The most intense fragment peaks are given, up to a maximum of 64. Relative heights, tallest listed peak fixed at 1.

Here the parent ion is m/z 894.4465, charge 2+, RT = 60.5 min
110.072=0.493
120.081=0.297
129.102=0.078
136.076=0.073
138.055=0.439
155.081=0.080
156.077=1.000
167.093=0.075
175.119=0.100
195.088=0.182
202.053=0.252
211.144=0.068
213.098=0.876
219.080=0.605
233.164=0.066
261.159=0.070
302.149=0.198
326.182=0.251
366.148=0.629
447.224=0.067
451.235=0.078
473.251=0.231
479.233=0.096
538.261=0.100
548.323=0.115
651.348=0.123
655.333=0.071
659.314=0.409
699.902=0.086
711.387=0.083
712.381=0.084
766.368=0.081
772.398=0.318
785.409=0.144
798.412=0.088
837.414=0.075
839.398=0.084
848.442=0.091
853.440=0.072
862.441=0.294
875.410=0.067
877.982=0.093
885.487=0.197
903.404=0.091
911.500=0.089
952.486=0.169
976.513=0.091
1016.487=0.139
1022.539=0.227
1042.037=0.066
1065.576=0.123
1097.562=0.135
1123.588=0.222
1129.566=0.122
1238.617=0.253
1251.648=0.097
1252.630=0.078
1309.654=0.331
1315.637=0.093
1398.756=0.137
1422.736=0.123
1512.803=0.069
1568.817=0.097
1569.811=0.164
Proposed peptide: AM(+15.99)FLADTHLLGEFLGH [high, 99%]
Elemental formula: C82H122N20O23S | Precursor mass error: +4.0 ppm | Matched intensity: 75% | Bond coverage: 13 of 15 | Species: Homo sapiens | Residues whose order the peaks leave open: A1-M2, G11-E12
Annotation: y1 (156.077); y2 (213.098); y3 (326.182); y4 (473.251); y6 (659.314); y7 (772.398); y8 (885.487); y9 (1022.539); y10 (1123.588); y11 (1238.617); y12 (1309.654); y12^2+ (655.333); y13 (1422.736); y14 (1569.811); y14^2+ (785.409); b2 (219.080); b3 (366.148); b4 (479.233); b8 (903.404); b9 (1016.487); b10 (1129.566); b12 (1315.637); y2-H2O (195.088); b2-CH4SO (155.081); b3-CH4SO (302.149); b9-CH4SO (952.486); b10-CH4SO (1065.576); b15-CH4SO (1568.817); a4 (451.235); a8 (875.410); precursor-CH4SO^2+ (862.441); internal FL-CO (233.164); internal FL (261.159); internal FLAD (447.224); imm(H) (110.072); imm(F) (120.081)

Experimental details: Material from Homo sapiens was analysed. The technique used to fragment the peptides was HCD.